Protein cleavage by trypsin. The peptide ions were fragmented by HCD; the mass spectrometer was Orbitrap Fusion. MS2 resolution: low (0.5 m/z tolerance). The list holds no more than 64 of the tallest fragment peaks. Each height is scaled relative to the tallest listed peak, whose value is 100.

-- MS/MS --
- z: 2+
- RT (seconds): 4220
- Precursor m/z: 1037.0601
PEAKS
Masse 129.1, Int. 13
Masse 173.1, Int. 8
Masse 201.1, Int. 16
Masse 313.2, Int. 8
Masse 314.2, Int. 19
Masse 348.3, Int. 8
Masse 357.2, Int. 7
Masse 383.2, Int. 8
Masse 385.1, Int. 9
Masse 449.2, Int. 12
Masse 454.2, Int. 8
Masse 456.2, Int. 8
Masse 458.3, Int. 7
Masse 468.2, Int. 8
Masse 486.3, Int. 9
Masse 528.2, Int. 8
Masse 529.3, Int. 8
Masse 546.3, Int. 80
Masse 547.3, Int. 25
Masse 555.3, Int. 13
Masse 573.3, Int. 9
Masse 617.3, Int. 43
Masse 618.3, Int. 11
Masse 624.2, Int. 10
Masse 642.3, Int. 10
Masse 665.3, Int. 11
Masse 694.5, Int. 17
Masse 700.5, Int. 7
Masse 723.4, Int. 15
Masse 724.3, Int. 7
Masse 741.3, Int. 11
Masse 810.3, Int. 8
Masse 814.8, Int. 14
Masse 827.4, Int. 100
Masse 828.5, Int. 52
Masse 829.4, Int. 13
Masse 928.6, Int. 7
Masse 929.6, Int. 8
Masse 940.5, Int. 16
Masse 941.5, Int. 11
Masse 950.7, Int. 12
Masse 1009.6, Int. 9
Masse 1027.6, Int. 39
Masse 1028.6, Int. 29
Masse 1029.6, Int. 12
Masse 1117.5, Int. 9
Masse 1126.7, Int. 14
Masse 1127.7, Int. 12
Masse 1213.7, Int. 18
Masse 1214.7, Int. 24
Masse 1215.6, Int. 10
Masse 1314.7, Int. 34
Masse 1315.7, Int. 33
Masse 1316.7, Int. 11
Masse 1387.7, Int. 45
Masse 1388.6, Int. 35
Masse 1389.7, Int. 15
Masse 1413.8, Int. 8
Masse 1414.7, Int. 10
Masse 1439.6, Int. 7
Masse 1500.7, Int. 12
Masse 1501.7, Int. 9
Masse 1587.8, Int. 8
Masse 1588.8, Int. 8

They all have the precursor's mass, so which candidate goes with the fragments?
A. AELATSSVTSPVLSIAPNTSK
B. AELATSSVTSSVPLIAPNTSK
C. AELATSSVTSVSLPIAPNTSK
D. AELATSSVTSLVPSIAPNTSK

The answer is AELATSSVTSVSLPIAPNTSK, option C. Ion types: b and y; matched: 15 for A, 15 for B, 17 for C and 14 for D.

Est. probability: 99%
Assignments: y4 = 449.2, y5 = 546.3, y6 = 617.3, y8 = 827.4, y9 = 940.5, y10 = 1027.6, y11 = 1126.7, y12 = 1213.7, y13 = 1314.7, y14 = 1413.8, y15 = 1500.7, y16 = 1587.8, b2 = 201.1, b3 = 314.2, b4 = 385.1, b5 = 486.3, b6 = 573.3, y1-H2O = 129.1, y5-H2O = 528.2, y5-NH3 = 529.3, y8-NH3 = 810.3, y10-H2O = 1009.6, b5-H2O = 468.2, b6-H2O = 555.3, b7-H2O = 642.3, b8-H2O = 741.3, b10-H2O = 929.6, a2 = 173.1, a4 = 357.2, a5 = 458.3, y5 iso1 = 547.3, y6 iso1 = 618.3, y8 iso1 = 828.5, y9 iso1 = 941.5, y10 iso1 = 1028.6, y11 iso1 = 1127.7, y13 iso1 = 1315.7, y15 iso1 = 1501.7, y16 iso1 = 1588.8